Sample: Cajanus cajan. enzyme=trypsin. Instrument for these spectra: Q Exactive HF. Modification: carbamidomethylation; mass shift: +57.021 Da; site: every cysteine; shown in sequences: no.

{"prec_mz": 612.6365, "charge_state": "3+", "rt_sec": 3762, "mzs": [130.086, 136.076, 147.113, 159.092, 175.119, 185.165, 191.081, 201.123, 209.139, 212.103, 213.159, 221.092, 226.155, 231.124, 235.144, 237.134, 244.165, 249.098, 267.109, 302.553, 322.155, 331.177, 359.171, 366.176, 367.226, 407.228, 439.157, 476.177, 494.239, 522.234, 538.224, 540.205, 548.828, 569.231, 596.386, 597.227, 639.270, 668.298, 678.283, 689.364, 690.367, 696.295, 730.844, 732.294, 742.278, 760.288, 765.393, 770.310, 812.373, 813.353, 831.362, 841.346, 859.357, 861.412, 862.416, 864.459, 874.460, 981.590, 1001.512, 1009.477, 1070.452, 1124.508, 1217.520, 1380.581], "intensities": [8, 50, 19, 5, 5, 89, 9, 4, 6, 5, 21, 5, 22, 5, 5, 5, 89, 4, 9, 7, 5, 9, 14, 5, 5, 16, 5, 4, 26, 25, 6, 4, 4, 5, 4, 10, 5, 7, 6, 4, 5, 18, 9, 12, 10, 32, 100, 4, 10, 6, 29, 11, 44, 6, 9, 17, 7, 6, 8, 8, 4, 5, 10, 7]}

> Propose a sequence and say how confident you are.
IVYGTGDEHVPGGFYPK (99%)

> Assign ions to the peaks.
y1-NH3 (130.09), immonium Y (136.08), y1 (147.11), a2 (185.17), int(HV-CO) (209.14), int(PGG) (212.10), b2 (213.16), int(YG) (221.09), y2-H2O (226.16), int(HV) (237.13), y2 (244.17), int(EH-H2O) (249.10), int(EH) (267.11), int(PGGF) (359.17), int(EHV) (366.18), y3 (407.23), int(GDEH) (439.16), int(PGGFY) (522.23), y14(2+) (730.84), y7 (765.39), y15(2+) (812.37), y8 (864.46), y9 (1001.51)

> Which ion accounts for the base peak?
The ion at m/z 765.393 is y7, corresponding to the last 7 residues (PGGFYPK), charge 1+.